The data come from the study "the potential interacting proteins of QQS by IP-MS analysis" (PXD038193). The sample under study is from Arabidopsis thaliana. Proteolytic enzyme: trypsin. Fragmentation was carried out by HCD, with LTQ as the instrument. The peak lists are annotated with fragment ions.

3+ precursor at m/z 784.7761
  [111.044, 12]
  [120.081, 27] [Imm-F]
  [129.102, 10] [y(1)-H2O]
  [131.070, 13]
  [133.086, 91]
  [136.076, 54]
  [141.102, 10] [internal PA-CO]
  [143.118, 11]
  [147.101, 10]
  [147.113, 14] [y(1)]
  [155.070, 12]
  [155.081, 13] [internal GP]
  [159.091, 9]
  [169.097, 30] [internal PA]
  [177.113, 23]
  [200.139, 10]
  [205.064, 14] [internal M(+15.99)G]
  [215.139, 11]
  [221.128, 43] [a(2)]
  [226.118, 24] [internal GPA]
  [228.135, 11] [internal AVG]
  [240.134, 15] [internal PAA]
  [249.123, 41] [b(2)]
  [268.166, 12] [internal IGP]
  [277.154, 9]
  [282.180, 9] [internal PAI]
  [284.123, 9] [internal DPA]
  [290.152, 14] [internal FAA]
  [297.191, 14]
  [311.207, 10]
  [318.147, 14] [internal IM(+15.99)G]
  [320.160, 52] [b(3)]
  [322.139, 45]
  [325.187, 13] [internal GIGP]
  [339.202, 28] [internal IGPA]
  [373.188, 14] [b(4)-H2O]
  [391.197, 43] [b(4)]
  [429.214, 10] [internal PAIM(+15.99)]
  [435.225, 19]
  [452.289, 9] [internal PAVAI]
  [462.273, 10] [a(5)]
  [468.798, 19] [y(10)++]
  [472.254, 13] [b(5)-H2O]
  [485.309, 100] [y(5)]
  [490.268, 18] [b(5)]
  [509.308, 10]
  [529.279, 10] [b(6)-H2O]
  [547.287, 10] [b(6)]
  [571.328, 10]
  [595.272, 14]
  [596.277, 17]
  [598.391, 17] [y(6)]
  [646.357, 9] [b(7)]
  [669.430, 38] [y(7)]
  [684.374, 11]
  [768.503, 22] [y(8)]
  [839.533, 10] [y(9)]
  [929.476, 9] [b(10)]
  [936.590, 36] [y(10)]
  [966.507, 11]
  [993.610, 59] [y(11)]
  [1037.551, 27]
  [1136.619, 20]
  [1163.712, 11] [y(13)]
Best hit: TFAAVGVDPAIM(+15.99)GIGPAVAIPAAVK
Conf.: confident
Elemental formula: C108H178N26O30S
Mass error: +6.0 ppm
Share of listed intensity explained: 65%
Cleavages seen: 16 of 24
Protein's organism: Arabidopsis thaliana
Precursor neutral mass: 2351.306 Da
Order not fixed by the main ion series: T1-F2, D8-A10, I11-M12, G13-I14, P21-V24